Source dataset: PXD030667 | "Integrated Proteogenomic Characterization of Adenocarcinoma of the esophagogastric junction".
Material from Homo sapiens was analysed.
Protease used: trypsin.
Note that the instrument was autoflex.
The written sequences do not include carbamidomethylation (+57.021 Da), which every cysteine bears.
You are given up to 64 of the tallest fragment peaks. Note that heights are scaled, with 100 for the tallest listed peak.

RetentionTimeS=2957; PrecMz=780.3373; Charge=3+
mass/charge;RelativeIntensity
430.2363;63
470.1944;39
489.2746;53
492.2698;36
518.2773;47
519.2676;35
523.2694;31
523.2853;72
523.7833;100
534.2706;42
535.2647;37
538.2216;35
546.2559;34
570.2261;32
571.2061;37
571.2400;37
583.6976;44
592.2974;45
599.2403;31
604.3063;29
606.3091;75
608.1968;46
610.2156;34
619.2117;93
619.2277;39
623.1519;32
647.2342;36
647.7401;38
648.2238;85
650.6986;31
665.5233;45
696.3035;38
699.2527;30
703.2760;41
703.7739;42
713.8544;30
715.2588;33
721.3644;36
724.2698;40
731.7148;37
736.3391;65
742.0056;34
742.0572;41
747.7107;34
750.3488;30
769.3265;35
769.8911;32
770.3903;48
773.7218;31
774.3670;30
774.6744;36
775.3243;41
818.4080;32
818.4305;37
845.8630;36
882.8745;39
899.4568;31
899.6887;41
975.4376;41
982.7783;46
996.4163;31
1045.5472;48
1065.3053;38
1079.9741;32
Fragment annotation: y4 at 518.2773, y6 at 736.3391, y9 at 1045.5472, y9++ at 523.2853, y14++ at 721.3644, y15++ at 769.8911, y16++ at 818.4305, y18++ at 975.4376, parent-NH3+++ at 774.6744, y15++ iso1 at 770.3903
Potential peptides:
- QM(+15.99)NM(+15.99)S(+79.97)PPPGNAGPVIMSIEEK: fairly confident
PTMs: oxidation on M2, oxidation on M4 and phosphorylation on S5
Formula: C94H156N25O36PS3
Error: -6.1 ppm
Intensity explained: 17%
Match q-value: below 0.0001
Observed mass: 2337.990 Da
Residues the ladder does not order: Q1-N3, M4-S5, P8-G12, P13-I15, M16-S17, I18-K21